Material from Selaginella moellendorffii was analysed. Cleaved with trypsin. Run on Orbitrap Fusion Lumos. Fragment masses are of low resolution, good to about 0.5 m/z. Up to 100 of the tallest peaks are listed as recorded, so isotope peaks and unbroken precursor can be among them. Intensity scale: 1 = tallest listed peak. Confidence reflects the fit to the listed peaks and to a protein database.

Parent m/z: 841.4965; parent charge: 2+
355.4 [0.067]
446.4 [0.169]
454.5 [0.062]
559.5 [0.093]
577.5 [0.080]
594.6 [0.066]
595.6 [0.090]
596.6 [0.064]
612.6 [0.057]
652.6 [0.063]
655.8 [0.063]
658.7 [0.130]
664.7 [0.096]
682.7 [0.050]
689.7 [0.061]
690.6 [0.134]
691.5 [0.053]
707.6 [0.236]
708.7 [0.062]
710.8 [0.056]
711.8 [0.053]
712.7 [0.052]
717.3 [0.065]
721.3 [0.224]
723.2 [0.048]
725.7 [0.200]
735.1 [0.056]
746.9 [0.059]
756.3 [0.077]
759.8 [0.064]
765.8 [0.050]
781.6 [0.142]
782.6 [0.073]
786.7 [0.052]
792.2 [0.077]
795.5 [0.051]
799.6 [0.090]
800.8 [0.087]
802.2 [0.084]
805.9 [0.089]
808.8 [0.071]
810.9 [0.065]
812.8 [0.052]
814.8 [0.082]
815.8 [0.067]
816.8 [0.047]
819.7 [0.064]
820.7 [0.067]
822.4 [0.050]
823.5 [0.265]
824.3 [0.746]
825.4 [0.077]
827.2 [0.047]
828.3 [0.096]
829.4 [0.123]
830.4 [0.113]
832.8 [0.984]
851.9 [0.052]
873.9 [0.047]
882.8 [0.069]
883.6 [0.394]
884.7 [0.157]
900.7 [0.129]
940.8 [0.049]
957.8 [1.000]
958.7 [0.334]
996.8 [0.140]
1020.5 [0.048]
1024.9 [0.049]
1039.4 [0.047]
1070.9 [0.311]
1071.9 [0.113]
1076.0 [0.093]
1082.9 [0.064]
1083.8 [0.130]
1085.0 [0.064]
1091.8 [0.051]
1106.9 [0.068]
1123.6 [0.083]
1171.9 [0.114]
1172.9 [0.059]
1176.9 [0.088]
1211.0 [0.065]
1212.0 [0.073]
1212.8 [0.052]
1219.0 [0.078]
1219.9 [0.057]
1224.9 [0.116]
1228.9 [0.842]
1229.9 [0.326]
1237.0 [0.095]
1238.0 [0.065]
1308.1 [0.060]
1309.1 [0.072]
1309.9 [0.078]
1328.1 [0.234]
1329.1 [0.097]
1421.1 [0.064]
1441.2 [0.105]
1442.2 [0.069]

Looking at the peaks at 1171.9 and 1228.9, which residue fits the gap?
Gap 57.0: glycine (G), residue mass 57.0.

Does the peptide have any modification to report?
None to report.

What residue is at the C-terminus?
K, lysine.

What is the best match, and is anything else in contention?
QILVGTIGNQVIALDK - confident, 99%

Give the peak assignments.
355.4 (b3), 446.4 (y4), 454.5 (b4), 559.5 (y5), 577.5 (y11-H2O²⁺), 594.6 (b6-H2O), 595.6 (b6-NH3), 612.6 (b6), 658.7 (y6), 664.7 (y13²⁺), 707.6 (b7-H2O), 721.3 (y14²⁺), 725.7 (b7), 782.6 (b8), 786.7 (y7), 832.8 (precursor-H2O²⁺), 900.7 (y8), 957.8 (y9), 958.7 (y9 13C), 996.8 (a10), 1024.9 (b10), 1070.9 (y10), 1071.9 (y10 13C), 1106.9 (b11-NH3), 1171.9 (y11), 1172.9 (y11 13C), 1211.0 (y12-H2O), 1212.0 (y12-NH3), 1212.8 (y12-NH3 13C), 1219.0 (b12-H2O), 1228.9 (y12), 1229.9 (y12 13C), 1237.0 (b12), 1238.0 (b12 13C), 1308.1 (b13), 1309.9 (y13-H2O), 1328.1 (y13), 1329.1 (y13 13C), 1421.1 (b14), 1441.2 (y14), 1442.2 (y14 13C)